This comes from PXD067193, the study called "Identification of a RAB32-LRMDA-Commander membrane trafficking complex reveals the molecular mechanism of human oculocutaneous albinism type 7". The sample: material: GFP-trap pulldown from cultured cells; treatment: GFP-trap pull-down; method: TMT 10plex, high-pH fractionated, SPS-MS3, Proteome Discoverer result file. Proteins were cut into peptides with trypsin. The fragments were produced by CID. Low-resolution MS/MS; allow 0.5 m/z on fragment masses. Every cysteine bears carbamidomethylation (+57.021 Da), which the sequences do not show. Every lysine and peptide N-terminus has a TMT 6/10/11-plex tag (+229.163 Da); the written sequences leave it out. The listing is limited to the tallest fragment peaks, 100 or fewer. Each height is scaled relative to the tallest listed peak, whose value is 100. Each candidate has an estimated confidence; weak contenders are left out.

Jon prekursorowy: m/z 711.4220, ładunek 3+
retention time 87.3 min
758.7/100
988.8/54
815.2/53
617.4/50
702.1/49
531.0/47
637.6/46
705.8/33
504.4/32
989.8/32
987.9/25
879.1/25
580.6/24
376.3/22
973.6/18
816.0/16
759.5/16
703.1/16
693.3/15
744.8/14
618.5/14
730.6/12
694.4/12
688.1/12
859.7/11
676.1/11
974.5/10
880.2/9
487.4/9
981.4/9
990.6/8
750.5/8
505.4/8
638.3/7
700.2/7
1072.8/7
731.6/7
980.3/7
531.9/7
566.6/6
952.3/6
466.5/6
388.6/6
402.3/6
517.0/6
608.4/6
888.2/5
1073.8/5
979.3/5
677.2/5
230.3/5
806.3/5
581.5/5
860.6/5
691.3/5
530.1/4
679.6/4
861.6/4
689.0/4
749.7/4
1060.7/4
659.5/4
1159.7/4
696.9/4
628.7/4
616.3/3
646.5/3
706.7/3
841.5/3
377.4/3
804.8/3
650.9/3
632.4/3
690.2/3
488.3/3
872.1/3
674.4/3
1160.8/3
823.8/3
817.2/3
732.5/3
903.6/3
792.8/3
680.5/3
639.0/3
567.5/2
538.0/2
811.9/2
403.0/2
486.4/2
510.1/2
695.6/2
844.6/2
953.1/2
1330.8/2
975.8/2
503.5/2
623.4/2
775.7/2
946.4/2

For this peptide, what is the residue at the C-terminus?
Lysine (K)

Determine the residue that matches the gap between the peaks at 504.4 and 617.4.
The observed gap, 113.0, agrees with the residue mass of leucine or isoleucine (L/I), 113.1.

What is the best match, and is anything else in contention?
SKEQEVNELLQK [0.99]

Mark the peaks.
y1 376.3
y1 isotope 377.4
y2-18 486.4
y6^2+ or y2-17 487.4
y2 504.4
y2 isotope 505.4
b5^2+ 531.0
b6^2+ 580.6
y3 617.4
y3 isotope 618.5
b7^2+ 637.6
a2 646.5
b8^2+ 702.1
precursor-18^3+ 705.8
y4 730.6
y4 isotope 731.6
b9^2+ 758.7
b10^2+ 815.2
y5 859.7
y5 isotope 860.6
b11^2+ 879.1
y6 973.6
y6 isotope 974.5
b5 1060.7
y7 1072.8
y7 isotope 1073.8
b6 1159.7
b6 isotope 1160.8

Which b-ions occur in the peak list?
b5, b6, b7, b8, b9, b10 and b11.

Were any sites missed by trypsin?
Cleavage was missed after K2, for a total of 1.

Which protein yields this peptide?
Ankycorbin (RAI14, Q9P0K7), residues 844 to 855.